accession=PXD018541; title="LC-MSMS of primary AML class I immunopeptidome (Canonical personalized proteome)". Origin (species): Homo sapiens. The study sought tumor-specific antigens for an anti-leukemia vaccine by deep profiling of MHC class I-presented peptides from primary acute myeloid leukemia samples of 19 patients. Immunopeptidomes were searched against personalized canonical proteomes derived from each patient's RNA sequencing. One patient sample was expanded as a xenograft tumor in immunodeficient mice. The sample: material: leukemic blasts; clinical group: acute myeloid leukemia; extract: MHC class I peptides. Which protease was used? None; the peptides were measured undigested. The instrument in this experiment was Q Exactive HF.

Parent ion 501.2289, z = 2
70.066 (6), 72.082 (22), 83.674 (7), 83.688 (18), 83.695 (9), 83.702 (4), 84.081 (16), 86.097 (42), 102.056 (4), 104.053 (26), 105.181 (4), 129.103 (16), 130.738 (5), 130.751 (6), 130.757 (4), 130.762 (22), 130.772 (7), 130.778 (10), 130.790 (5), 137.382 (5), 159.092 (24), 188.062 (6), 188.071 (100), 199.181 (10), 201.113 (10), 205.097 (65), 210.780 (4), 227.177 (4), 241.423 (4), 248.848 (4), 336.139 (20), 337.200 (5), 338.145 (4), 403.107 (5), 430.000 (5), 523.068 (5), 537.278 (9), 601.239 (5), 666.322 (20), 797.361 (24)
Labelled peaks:
205.097: y1 +W
336.139: y2 +M
337.200: b3 +KAH
537.278: b5 +EA
666.322: b6 +E
797.361: b7 +M
338.145: int. AHE
84.081: Imm-K-NH3
102.056: Imm-E
104.053: Imm-M
159.092: Imm-W
Putative peptide: KAHEAEMW [98%]
PTMs: none
Precursor mass error: -0.4 ppm
Intensity explained: 38%
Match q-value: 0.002
Source protein: Nucleoporin Nup43 (NUP43, Q8NFH3)
Observed mass: 1000.443 Da